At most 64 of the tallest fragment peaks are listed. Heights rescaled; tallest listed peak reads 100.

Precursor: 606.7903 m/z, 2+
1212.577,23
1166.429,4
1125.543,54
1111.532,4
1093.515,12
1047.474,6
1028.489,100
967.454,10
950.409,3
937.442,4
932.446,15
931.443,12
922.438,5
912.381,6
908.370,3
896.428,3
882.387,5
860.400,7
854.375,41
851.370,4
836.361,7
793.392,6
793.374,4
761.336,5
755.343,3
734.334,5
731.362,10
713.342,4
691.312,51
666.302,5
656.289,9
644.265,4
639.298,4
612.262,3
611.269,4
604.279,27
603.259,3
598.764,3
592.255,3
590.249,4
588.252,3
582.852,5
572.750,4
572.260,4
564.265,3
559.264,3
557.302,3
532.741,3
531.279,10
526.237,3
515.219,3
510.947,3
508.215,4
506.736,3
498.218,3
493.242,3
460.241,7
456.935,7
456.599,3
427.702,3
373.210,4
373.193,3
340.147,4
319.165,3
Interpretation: SPPAEEAASPEK, 99%
Modified residues: none; Theoretical neutral mass: 1211.5670 Da; Explained intensity: 42%; Cleavages seen: 10 of 11; Order not shown by the fragments: E11-K12
Fragment matches: y10 (1028.489) | y11 (1125.543) | precursor (1212.577) | y9 (931.443) | y7 (731.362) | y5 (531.279) | y8 (860.400) | y4 (460.241) | b10 (937.442) | y7-H2O (713.342) | y3 (373.210) | b6 (611.269) | int. PAEEA (498.218)

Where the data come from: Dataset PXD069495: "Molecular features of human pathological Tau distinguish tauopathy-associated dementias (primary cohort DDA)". The sample was prepared from Homo sapiens. The sample: material: cerebral cortex; clinical group: chronic traumatic encephalopathy; extract: sarkosyl-insoluble fraction. Protease: trypsin. The experiment used timsTOF Pro as its mass spectrometer.